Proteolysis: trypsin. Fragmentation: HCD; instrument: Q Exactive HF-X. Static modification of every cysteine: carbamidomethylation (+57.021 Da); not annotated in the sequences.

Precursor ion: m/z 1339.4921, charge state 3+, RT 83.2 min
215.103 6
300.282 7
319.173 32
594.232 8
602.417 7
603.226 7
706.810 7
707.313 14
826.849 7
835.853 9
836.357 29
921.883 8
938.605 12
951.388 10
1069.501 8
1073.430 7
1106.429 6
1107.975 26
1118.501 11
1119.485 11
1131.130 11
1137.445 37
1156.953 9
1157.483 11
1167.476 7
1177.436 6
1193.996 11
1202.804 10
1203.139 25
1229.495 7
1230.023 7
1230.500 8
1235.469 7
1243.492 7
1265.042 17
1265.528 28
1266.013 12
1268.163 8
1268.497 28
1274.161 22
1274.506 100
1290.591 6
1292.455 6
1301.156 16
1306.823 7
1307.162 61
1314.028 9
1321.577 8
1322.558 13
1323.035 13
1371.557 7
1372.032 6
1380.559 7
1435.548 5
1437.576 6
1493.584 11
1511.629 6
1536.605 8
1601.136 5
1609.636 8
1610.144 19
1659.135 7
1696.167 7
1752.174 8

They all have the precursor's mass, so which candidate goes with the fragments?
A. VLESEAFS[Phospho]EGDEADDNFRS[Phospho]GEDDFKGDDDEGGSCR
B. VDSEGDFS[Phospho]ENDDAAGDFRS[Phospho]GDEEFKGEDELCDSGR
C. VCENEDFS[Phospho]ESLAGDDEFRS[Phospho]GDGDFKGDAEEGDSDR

Candidate B. Count the b and y ions that match: 0 for A, 15 for B and 0 for C.

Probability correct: 90%
Competing matches: VDS[Phospho]EGDFSENDDAAGDFRS[Phospho]GDEEFKGEDELCDSGR (10%)
Fragment annotation for the leading candidate:
215.103 b2
319.173 y3
594.232 y5
603.226 b6
706.810 y12²⁺
707.313 y6
826.849 y14-H2O²⁺
835.853 y14²⁺
836.357 y7
921.883 y16²⁺
951.388 y8
1107.975 y19-H3PO4²⁺
1137.445 y10
1156.953 y19²⁺
1177.436 b11-H3PO4
1193.996 y21-H3PO4²⁺
1265.042 y23-H3PO4²⁺
1265.528 y11
1292.455 b12-H3PO4
1306.823 precursor-H3PO4³⁺
1314.028 y23²⁺
1322.558 y24-H3PO4²⁺
1371.557 y24²⁺